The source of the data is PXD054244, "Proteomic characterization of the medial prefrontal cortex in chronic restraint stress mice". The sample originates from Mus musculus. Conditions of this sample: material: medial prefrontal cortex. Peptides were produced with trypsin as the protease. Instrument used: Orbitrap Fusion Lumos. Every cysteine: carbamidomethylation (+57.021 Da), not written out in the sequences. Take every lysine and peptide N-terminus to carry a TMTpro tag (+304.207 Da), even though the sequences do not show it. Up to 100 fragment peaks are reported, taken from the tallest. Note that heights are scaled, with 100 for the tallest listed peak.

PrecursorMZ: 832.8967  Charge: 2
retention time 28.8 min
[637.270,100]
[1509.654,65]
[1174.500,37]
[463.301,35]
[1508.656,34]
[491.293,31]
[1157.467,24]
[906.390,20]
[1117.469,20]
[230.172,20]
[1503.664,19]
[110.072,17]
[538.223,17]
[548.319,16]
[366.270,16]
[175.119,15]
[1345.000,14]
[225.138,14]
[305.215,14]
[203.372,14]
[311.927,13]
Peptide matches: {"WGPGGPGDTSGGCR": "fairly confident"}
Molecular formula: C63[13C]7H106N20[15N]2O23S; Explained intensity: 56%; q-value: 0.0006; Protein's organism: Mus musculus
What each peak is: 637.270 [y6] | 1174.500 [y13] | 463.301 [a1] | 491.293 [b1] | 1157.467 [y13-NH3] | 906.390 [y9] | 1117.469 [y12] | 548.319 [b2] | 175.119 [y1] | 305.215 [tag ion]